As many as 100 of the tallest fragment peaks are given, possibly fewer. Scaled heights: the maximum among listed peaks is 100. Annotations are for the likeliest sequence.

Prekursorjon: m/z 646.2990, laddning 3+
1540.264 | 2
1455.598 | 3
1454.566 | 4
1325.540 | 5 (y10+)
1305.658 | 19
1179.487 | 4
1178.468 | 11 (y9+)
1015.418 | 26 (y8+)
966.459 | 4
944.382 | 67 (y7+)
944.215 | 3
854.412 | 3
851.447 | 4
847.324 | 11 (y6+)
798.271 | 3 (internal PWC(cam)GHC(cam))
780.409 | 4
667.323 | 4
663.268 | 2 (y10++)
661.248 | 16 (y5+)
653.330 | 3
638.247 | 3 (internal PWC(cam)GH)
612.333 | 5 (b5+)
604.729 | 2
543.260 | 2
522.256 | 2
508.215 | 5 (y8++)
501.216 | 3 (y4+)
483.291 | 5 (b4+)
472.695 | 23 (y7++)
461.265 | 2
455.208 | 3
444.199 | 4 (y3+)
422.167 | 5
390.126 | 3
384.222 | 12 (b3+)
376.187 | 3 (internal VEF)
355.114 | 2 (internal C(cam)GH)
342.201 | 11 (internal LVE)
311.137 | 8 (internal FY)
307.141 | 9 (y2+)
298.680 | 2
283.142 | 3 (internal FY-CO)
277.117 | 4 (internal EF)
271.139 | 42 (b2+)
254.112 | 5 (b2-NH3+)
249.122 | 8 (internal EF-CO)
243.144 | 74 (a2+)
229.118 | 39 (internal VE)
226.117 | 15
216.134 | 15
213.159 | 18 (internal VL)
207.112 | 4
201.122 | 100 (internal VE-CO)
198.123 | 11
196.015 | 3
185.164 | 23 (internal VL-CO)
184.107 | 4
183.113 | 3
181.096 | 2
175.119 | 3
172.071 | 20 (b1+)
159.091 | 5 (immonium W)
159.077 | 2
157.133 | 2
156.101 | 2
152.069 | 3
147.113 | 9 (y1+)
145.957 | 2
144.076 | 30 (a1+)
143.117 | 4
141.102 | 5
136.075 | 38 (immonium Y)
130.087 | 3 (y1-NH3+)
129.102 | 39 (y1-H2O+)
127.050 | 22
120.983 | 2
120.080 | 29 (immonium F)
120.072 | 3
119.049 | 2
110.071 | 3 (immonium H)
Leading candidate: (cam)-NVLVEFYAPWC(cam)GHC(cam)K
Confidence: 90%
Modifications: carbamidomethylation on the N-terminus, carbamidomethylation on C11 and carbamidomethylation on C14
Mass error: -0.4 ppm
Cleavages seen: 14 of 14
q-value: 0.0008
Residues whose order the peaks leave open: none

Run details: Organisms in this study: Dictyostelium discoideum and Salmonella enterica subsp. enterica serovar Typhimurium str. 14028S. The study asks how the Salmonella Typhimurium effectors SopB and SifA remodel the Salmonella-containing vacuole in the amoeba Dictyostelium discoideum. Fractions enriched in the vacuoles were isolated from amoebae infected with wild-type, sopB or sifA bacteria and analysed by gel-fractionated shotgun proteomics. Conditions of this sample: fraction: gel slice 7. Digested with trypsin. Fragment spectra were generated by HCD and measured on Q Exactive.